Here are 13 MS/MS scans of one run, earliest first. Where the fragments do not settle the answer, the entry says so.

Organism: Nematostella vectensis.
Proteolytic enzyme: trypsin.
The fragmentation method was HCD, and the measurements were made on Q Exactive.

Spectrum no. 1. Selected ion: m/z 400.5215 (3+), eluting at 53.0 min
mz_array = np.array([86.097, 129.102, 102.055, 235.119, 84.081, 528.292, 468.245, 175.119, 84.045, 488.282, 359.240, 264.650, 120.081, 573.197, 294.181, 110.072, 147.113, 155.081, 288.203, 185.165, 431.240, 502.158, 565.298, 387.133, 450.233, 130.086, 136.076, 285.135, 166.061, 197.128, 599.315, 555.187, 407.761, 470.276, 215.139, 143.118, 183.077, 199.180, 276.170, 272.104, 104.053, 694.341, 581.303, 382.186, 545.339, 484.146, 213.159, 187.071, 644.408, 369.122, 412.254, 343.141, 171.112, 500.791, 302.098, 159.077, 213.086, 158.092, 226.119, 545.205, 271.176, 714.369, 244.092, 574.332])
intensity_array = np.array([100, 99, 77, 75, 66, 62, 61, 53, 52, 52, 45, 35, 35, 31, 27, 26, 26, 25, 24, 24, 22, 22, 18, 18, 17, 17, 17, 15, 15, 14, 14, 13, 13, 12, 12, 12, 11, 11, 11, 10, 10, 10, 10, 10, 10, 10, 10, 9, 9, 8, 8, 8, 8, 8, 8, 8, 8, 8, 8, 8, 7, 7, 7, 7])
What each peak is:
mz,ion
147.113,y1 +K
294.181,y2 +F
431.240,y3 +H
528.292,y4 +P
264.650,y4 2+
272.104,b2 +C(+39.99)K
387.133,b3 +D
502.158,b4 +D
573.197,b5 +A
129.102,y1-H2O
130.086,y1-NH3
276.170,y2-H2O
369.122,b3-H2O
484.146,b4-H2O
555.187,b5-H2O
545.205,a5
302.098,internal-DDA
382.186,internal-PHF
84.081,imm(K-NH3)
110.072,imm(H)
120.081,imm(F)
Shortlist: {"C(+39.99)KDDAVPHFK": "75%"}

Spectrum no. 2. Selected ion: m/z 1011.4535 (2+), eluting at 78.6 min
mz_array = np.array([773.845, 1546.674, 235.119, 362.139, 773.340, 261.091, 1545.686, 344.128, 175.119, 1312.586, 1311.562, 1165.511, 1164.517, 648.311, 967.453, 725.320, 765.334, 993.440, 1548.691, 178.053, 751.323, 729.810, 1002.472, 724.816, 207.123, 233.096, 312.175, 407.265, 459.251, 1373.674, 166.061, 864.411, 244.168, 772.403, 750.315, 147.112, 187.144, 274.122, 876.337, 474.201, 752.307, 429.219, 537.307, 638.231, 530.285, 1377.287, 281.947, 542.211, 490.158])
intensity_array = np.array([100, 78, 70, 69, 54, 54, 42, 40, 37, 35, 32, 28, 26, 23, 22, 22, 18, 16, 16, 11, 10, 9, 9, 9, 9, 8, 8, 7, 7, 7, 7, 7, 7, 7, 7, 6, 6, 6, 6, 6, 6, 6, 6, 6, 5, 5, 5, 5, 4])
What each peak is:
mz,ion
175.119,y1 +R
312.175,y2 +H
459.251,y3 +F
530.285,y4 +A
1164.517,y9
1311.562,y10 +F
724.816,y11 2+ +H
1545.686,y12 +P
773.340,y12 2+
261.091,b2 +ME
362.139,b3 +T
344.128,b3-H2O
233.096,a2
725.320,y11 2+ M+1
773.845,y12 2+ M+1
1165.511,y9 M+1
Shortlist: {"METIPHFSNC(+57.02)C(+57.02)LAFHR selected as M+2": "99%"}
Chemical formula: C87H130N26O24S3; Intensity explained: 55%; Backbone bonds with an ion: 10 of 15; From protein: Asparagine synthetase [glutamine-hydrolyzing] (NEMVEDRAFT_v1g163815, A7RXD3); Position in protein: 33-48

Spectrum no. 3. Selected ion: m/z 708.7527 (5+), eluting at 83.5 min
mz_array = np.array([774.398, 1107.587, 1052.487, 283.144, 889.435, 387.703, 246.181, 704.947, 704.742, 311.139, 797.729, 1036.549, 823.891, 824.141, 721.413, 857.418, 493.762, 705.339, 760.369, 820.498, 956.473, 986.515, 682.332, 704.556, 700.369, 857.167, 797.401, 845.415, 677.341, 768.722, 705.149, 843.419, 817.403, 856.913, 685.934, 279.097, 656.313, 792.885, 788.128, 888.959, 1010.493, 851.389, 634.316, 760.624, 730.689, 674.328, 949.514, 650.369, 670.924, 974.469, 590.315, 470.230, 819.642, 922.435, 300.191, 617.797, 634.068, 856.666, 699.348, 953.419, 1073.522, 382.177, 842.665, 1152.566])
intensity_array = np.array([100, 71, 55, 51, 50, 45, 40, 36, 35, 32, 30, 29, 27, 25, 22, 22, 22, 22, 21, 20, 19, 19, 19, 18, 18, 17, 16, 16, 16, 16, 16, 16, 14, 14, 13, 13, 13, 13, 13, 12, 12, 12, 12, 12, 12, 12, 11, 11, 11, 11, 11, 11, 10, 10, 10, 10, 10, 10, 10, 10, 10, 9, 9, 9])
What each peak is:
mz,ion
246.181,y2 +VK
730.689,y18 3+
797.401,y20 3+ +SL
1010.493,b9
617.797,b11 2+ +HS
1073.522,b19 2+
704.742,precursor-NH3 5+
704.947,precursor-NH3 5+ M+1
705.149,precursor-NH3 5+ M+2
797.729,y20 3+ M+1
Shortlist: {"LGTVEHEMLHSLGFIHEQSRPDRDDYVEVK selected as M+3": "55%"}

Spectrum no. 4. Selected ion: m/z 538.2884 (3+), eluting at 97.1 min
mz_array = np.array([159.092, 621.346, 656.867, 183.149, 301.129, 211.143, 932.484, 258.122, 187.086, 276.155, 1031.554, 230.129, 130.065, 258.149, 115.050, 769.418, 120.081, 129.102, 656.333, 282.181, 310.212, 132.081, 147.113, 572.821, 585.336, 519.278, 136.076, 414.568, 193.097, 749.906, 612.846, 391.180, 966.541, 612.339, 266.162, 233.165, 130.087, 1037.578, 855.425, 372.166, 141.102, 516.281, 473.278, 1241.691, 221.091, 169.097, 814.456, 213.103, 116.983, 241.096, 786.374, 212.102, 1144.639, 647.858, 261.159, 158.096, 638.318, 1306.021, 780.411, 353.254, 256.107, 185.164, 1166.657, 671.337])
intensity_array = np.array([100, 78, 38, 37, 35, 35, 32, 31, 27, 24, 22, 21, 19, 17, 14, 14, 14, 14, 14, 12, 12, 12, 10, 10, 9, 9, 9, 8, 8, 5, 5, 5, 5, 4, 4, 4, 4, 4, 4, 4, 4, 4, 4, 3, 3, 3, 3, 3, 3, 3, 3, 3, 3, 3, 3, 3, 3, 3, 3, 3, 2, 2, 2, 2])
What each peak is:
mz,ion
147.113,y1 +K
276.155,y2 +E
391.180,y3 +D
519.278,y4 +K
656.333,y5 +H
769.418,y6 +L
932.484,y7 +Y
1031.554,y8 +V
516.281,y8 2+
1144.639,y9 +L
572.821,y9 2+
1241.691,y10 +P
621.346,y10 2+
414.568,y10 3+
656.867,y11 2+ +A
749.906,y12 2+ +W
115.050,b1 +(+43.01)-A
301.129,b2 +W
372.166,b3 +A
129.102,y1-H2O
130.087,y1-NH3
258.149,y2-H2O
187.086,y3-H2O 2+
638.318,y5-H2O
612.339,y10-H2O 2+
647.858,y11-H2O 2+
141.102,internal-AP-CO
169.097,internal-AP
183.149,internal-PL-CO
211.143,internal-PL
230.129,internal-WA-CO
258.122,internal-WA
266.162,internal-HK
282.181,internal-APL
310.212,internal-PLV
473.278,internal-PLVY
136.076,imm(Y)
159.092,imm(W)
612.846,y10-H2O 2+ M+1
Shortlist: {"(+43.01)-AWAPLVYLHKDEK": "85%"}
Chemical formula: C76H113N19O20; Intensity explained: 85%; Backbone bonds with an ion: 12 of 12; From protein: Peptidoglycan binding-like domain-containing protein (NEMVEDRAFT_v1g214361, A7SM14); Position in protein: 100-112

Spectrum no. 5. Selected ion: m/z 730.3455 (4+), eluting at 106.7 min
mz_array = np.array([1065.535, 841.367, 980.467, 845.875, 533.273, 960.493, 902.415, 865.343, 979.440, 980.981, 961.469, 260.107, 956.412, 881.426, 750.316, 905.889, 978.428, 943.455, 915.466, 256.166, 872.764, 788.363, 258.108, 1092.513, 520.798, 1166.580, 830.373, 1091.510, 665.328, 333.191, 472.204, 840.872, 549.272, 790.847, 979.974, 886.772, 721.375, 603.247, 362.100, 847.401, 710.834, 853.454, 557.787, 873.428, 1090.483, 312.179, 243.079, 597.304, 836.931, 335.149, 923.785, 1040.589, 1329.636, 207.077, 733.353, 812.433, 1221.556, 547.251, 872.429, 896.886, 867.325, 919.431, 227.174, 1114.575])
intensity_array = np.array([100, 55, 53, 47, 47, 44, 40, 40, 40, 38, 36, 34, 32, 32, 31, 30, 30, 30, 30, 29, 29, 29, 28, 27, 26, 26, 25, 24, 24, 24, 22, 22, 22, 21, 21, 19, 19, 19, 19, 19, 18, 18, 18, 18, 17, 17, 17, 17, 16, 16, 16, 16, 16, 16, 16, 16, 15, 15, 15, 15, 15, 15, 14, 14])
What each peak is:
mz,ion
333.191,y2 +WK
597.304,y4 +YT
853.454,y6 +KQ
1065.535,y8 +PD
533.273,y8 2+
1166.580,y9 +T
1329.636,y10 +Y
665.328,y10 2+
788.363,y12 2+ +MD
845.875,y13 2+ +D
902.415,y14 2+ +I
980.467,y15 2+ +K(+27.99)
260.107,b2 +MQ
243.079,b2-NH3
549.272,b8-H2O 2+
362.100,internal-DMD
733.353,internal-PDKQYT
Shortlist: {"MQM(+15.99)RPWLK(+27.99)IDMDYTPDKQYTWK": "65%", "MQMRP(+15.99)WLK(+27.99)IDMDYTPDKQYTWK": "10%", "MQMRPWLK(+27.99)IDM(+15.99)DYTPDKQYTWK": "5%", "MQMRPW(+15.99)LK(+27.99)IDMDYTPDKQYTWK": "5%"}
From protein: Vitellogenin (NEMVEDRAFT_v1g205229, A7S177); Position in protein: 987-1008

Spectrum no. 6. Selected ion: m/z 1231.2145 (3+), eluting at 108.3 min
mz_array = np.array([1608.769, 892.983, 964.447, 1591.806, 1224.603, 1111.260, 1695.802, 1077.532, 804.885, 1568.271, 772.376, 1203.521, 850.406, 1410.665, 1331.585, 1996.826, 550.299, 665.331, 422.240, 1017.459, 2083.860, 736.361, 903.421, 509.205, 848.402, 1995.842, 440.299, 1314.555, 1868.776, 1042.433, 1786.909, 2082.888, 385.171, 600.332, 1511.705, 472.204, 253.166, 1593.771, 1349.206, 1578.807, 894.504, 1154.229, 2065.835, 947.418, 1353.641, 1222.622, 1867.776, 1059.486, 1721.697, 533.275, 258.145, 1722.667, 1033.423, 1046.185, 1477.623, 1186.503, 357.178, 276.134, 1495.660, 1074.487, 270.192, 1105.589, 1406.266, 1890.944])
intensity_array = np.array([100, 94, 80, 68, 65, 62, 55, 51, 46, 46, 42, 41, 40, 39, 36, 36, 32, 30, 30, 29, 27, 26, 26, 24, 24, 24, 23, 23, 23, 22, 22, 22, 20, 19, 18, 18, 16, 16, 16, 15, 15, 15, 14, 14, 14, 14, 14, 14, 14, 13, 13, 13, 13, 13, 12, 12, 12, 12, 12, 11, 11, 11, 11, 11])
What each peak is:
mz,ion
422.240,y3 +FQK
550.299,y4 +Q
665.331,y5 +D
736.361,y6 +A
850.406,y7 +N
964.447,y8 +N
1077.532,y9 +L
1224.603,y10 +F
1353.641,y11 +E
1410.665,y12 +G
1511.705,y13 +T
1608.769,y14 +P
804.885,y14 2+
1695.802,y15 +S
848.402,y15 2+
270.192,b2 +LR
440.299,b4 +GL
600.332,b5 +C(+57.02)
772.376,b7 +GD
903.421,b8 +M
1017.459,b9 +N
1074.487,b10 +G
1203.521,b11 +E
1314.555,b12 +Q(-17.03)
1477.623,b13 +Y
1721.697,b15 +DE
1868.776,b16 +F
1996.826,b17 +Q
2083.860,b18 +S
1042.433,b18 2+
258.145,y2-NH3
533.275,y4-NH3
947.418,y8-NH3
253.166,b2-NH3
1186.503,b11-NH3
2065.835,b18-H2O
1033.423,b18-H2O 2+
276.134,internal-FQ
385.171,internal-PTGE
Shortlist: {"LRGLC(+57.02)GDMNGEQ(-17.03)YDEFQSPTGEFLNNADQFQK": "25%", "LRGLC(+57.02)GDMNGEQYDEFQ(-17.03)SPTGEFLNNADQFQK": "5%"}

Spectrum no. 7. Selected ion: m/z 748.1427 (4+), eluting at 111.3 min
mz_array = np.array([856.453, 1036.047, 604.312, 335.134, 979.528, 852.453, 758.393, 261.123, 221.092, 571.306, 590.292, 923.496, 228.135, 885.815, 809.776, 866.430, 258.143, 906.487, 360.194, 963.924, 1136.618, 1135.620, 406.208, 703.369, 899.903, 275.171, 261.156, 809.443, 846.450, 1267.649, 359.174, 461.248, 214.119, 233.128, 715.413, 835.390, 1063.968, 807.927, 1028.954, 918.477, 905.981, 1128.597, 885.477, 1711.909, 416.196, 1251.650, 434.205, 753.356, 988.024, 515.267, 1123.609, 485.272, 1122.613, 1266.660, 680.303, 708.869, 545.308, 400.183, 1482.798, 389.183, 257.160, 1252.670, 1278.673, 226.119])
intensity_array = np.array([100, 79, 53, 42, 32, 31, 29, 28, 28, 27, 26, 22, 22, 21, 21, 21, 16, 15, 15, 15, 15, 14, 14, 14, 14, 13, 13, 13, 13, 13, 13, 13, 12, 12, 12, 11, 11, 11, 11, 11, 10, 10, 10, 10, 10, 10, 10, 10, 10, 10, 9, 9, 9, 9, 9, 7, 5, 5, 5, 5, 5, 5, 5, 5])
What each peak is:
mz,ion
275.171,y2 +QK
461.248,y3 +W
590.292,y4 +E
758.393,y12 2+
807.927,y13 2+ +V
1711.909,y14 +P
856.453,y14 2+
571.306,y14 3+
905.981,y15 2+ +V
1036.047,y17 2+ +PY
1128.597,y19 2+ +GK
809.443,y21 3+ +GI
852.453,y22 3+ +E
885.477,y23 3+ +V
923.496,y24 3+ +N
221.092,b2 +GY
335.134,b3 +N
434.205,b4 +V
918.477,b9
257.160,y2-H2O
258.143,y2-NH3
416.196,b4-H2O
406.208,a4
214.119,internal-NV
228.135,internal-GIG
233.128,internal-PY-CO
261.123,internal-PY
360.194,internal-PYV
400.183,internal-NVEG
809.776,y21 3+ M+1
885.815,y23 3+ M+1
906.487,y15 2+ M+1
Shortlist: {"GYNVEGIGKPYVPVVLDRDLVDEWQK selected as M+1": "99%"}
Chemical formula: C137H210N34O41; Intensity explained: 64%; Backbone bonds with an ion: 13 of 25; From protein: cystathionine beta-synthase (NEMVEDRAFT_v1g165248, A7S1D2); Position in protein: 289-314

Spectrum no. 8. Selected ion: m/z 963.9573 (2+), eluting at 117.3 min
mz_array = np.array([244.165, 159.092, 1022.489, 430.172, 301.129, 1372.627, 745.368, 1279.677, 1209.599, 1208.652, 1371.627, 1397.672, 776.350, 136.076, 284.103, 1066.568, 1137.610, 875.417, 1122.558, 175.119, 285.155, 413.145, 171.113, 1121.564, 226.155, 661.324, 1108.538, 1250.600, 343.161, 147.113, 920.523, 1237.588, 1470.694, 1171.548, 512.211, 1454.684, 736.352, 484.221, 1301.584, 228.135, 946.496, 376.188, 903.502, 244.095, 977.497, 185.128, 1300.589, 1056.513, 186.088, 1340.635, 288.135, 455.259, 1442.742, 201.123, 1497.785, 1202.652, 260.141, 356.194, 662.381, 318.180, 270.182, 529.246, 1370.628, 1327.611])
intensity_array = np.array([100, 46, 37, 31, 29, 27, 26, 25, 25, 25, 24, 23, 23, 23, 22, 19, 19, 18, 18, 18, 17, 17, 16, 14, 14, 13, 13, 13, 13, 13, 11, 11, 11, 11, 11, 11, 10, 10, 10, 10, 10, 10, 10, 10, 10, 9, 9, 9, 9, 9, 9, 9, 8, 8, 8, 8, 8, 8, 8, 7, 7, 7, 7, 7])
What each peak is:
mz,ion
147.113,y1 +K
661.324,y6
776.350,y7 +D
875.417,y8 +V
1022.489,y9 +F
1121.564,y10 +V
1250.600,y11 +E
1397.672,y12 +F
301.129,b2 +WN
430.172,b3 +E
529.246,b4 +V
284.103,b2-NH3
413.145,b3-NH3
512.211,b4-NH3
343.161,internal-NEV
376.188,internal-EVF
159.092,imm(W)
1122.558,y10 M+1
Shortlist: {"WNEVFEVFVDNSQGQK selected as M+1": "99%"}
Chemical formula: C87H124N22O28; Intensity explained: 35%; Backbone bonds with an ion: 10 of 15; From protein: Uncharacterized protein (NEMVEDRAFT_v1g247335, A7STM9); Position in protein: 367-382

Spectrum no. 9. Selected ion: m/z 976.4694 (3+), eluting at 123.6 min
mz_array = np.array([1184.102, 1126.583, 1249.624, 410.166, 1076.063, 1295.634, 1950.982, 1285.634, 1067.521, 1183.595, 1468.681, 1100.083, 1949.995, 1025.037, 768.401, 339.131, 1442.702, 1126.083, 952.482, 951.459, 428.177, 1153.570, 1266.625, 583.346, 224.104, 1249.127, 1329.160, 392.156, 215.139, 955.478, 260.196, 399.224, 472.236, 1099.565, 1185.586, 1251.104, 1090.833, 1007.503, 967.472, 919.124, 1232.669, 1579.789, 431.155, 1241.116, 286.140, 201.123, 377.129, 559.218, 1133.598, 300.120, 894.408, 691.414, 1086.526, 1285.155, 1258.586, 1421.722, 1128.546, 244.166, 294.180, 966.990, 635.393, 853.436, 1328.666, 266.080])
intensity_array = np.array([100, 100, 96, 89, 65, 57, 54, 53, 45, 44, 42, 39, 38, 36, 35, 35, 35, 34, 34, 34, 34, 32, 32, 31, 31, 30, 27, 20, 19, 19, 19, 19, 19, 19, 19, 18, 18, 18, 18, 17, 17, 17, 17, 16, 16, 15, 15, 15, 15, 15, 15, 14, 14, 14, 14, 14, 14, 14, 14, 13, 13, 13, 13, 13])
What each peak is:
mz,ion
260.196,y2 +LK
853.436,y14 2+
1949.995,y16 +PF
1025.037,y17 2+ +V
1126.083,y19 2+ +TT
1183.595,y20 2+ +D
1249.127,y21 2+ +M
428.177,b5
559.218,b6 +M
966.990,y16-NH3 2+
339.131,b4-H2O
410.166,b5-H2O
399.224,internal-TTVP
1126.583,y19 2+ M+1
1184.102,y20 2+ M+1
1249.624,y21 2+ M+1
Shortlist: {"DGPSAMDTTVPFNELEVLRENEGYLK selected as M+3": "85%"}
Chemical formula: C127H198N32O45S; Intensity explained: 38%; Backbone bonds with an ion: 7 of 25; From protein: Leucine--tRNA ligase (NEMVEDRAFT_v1g107236, A7S771); Position in protein: 265-290

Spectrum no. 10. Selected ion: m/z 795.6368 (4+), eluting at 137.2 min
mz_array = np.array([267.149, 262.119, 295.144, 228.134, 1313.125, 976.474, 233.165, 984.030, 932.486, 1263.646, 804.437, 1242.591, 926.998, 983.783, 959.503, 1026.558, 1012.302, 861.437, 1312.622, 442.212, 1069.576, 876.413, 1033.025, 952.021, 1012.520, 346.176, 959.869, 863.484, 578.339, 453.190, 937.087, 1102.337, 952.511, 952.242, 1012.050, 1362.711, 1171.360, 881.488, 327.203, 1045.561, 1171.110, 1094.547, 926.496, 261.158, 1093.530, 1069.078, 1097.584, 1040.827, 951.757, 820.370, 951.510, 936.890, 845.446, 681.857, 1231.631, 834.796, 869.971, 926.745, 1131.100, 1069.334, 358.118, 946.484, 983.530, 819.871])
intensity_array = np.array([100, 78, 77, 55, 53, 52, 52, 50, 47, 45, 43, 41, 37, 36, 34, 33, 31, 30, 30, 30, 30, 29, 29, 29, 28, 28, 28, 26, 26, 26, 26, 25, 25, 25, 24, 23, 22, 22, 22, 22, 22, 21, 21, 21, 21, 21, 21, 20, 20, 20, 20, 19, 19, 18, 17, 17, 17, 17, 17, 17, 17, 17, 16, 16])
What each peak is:
mz,ion
1242.591,y10
819.871,y14 2+
876.413,y15 2+ +L
976.474,y17 2+ +SI
1312.622,y23 2+
295.144,b2 +FF
442.212,b3 +F
267.149,a2
820.370,y14 2+ M+1
1313.125,y23 2+ M+1
Shortlist: {"FFFISDDELLSILGSHDPTC(+57.02)VQEHMIK selected as M+1": "90%"}
Chemical formula: C143H216N34O44S2; Intensity explained: 23%; Backbone bonds with an ion: 7 of 26; From protein: AAA+ ATPase domain-containing protein (NEMVEDRAFT_v1g245829, A7SK91); Position in protein: 1425-1451

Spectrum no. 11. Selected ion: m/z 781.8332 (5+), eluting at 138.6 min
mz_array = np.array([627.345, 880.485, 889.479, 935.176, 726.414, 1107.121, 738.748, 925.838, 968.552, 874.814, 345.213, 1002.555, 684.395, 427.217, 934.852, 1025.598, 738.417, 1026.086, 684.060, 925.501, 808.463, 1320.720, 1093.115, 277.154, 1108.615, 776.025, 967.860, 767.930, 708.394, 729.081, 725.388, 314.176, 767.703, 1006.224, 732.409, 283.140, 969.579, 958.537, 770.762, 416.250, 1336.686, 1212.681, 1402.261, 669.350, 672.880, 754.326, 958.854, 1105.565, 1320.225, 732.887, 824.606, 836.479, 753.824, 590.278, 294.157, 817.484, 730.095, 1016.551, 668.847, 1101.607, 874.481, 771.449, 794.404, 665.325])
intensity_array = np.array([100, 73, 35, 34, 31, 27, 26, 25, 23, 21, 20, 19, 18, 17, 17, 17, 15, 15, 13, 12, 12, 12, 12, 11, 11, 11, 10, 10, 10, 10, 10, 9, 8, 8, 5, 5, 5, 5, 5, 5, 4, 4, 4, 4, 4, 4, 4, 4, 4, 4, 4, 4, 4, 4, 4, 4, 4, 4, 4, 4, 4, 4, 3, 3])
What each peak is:
mz,ion
345.213,y3 +PTK
416.250,y4 +A
627.345,y6 +PN
314.176,y6 2+
726.414,y7 +V
889.479,y8 +Y
1002.555,y9 +L
817.484,b7
968.552,b17 2+
1025.598,b18 2+ +N
684.060,b18 3+
1107.121,b19 2+ +Y
738.417,b19 3+
770.762,b20 3+ +P
808.463,b21 3+ +L
1320.225,b23 2+ +TD
880.485,b23 3+
934.852,b24 3+ +Y
967.860,b25 3+ +V
708.394,y7-H2O
277.154,internal-LY
283.140,internal-PNA
427.217,internal-PLTD
590.278,internal-PLTDY
684.395,b18 3+ M+1
738.748,b19 3+ M+1
1320.720,b23 2+ M+1
Shortlist: {"SIISRFLWIVVGRHTAVNYPLTDYVLYVPNAPTK selected as M+2": "85%"}
Chemical formula: C185H284N46O47; Intensity explained: 66%; Backbone bonds with an ion: 14 of 33

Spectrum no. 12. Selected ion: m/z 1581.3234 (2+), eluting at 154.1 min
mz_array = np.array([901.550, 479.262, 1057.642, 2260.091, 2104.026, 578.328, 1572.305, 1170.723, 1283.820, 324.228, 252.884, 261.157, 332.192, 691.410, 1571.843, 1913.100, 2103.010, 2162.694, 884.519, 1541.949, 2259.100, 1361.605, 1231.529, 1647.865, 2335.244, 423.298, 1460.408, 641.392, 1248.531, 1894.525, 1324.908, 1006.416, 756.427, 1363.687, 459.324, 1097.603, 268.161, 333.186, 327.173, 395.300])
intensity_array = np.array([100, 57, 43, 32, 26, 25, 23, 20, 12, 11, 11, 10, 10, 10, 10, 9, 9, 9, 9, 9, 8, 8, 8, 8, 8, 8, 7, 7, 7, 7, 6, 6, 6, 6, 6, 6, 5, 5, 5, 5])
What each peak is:
mz,ion
261.157,y2 +NK
332.192,y3 +A
479.262,y4 +F
578.328,y5 +V
691.410,y6 +L
901.550,y8 +PL
1057.642,y10 +GV
1170.723,y11 +I
1283.820,y12 +L
1006.416,b9
1248.531,b11 +EL
1361.605,b12 +L
2103.010,b18
2259.100,b20 +GV
884.519,y8-NH3
324.228,internal-PLL
423.298,internal-VPLL
2104.026,b18 M+1
2260.091,b20 M+1
Shortlist: {"MEETGTELDELLEEEKLIGVPLLVFANK selected as M+2": "90%"}
Chemical formula: C141H231N31O48S; Intensity explained: 71%; Backbone bonds with an ion: 12 of 27; From protein: ADP-ribosylation factor-like protein 3 (NEMVEDRAFT_v1g218041, A7SVC4); Position in protein: 101-128

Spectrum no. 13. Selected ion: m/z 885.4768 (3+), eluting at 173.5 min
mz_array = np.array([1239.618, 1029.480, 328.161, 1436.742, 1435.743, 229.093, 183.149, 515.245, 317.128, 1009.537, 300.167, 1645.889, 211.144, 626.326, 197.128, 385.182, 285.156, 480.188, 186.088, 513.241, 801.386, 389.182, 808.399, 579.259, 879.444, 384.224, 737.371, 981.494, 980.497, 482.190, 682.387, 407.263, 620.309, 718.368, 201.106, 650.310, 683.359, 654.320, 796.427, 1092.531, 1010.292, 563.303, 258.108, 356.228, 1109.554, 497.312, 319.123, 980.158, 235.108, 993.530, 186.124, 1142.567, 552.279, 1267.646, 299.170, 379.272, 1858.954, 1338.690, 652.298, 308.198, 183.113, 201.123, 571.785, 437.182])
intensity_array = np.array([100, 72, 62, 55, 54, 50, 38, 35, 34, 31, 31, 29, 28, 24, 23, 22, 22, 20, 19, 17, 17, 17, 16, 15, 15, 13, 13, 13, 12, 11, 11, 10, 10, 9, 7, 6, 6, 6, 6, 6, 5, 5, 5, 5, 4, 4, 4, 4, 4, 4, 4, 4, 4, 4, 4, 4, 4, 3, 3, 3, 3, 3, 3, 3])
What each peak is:
mz,ion
654.320,y6
801.386,y7 +F
1029.480,y9 +PM
515.245,y9 2+
1142.567,y10 +L
571.785,y10 2+
1239.618,y11 +P
620.309,y11 2+
1338.690,y12 +V
1435.743,y13 +P
718.368,y13 2+
1645.889,y15 +PI
229.093,b2 +(+43.01)-AN
328.161,b3 +V
385.182,b4 +G
513.241,b5 +Q
626.326,b6 +I
796.427,b8 +GI
1009.537,b10 +NV
300.167,a3
183.149,internal-PI-CO
186.088,internal-GQ
197.128,internal-VP
211.144,internal-PI
235.108,internal-FS
285.156,internal-VGQ
299.170,internal-GQI
308.198,internal-PIP
384.224,internal-GINV
407.263,internal-VPIP
1436.742,y13 M+1
Shortlist: {"(+43.01)-ANVGQIGINVPIPVPLPMFSFTGSR": "90%"}
Chemical formula: C121H192N32O33S; Intensity explained: 75%; Backbone bonds with an ion: 14 of 24; From protein: methylmalonate-semialdehyde dehydrogenase (CoA acylating) (NEMVEDRAFT_v1g177644, A7RGP1); Position in protein: 460-484